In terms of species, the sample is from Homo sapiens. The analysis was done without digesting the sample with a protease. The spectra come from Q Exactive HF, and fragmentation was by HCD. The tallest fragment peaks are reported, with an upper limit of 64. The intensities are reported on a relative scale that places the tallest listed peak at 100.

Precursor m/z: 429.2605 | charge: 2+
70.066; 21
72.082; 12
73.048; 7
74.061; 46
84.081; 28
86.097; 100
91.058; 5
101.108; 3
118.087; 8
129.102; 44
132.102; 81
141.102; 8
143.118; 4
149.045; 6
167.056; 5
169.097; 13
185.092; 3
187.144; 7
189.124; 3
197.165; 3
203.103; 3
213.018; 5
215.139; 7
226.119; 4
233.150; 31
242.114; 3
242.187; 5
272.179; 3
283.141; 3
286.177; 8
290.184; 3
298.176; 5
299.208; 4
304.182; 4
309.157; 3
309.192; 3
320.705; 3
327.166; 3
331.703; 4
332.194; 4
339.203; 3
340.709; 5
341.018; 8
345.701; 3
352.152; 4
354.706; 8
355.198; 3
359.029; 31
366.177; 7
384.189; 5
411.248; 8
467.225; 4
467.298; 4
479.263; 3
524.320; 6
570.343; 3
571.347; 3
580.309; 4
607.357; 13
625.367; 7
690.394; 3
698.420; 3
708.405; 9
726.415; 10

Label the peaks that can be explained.
y1 +I = 132.102 | y2 +T = 233.150 | b2 +KL = 242.187 | b3 +G = 299.208 | b5 +PA = 467.298 | b6 +G = 524.320 | b7 +T = 625.367 | b8 +T = 726.415 | y2-H2O = 215.139 | b7-H2O = 607.357 | b7-H2O^2 = 304.182 | b8-H2O = 708.405 | b8-H2O^2 = 354.706 | b8-NH3^2 = 355.198 | a1 = 101.108 | a8 = 698.420 | internal PA-CO = 141.102 | internal PA = 169.097 | internal TT-H2O = 185.092 | internal TT = 203.103 | internal GPA = 226.119 | internal GPAG = 283.141 | internal PAGT = 327.166 | internal LGPA = 339.203 | imm. P = 70.066 | imm. T = 74.061 | imm. K-NH3 = 84.081 | imm. L/I = 86.097

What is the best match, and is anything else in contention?
KLGPAGTTI [0.99]

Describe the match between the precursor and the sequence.
The error is +5.4 ppm, given a calculated m/z of 429.2582.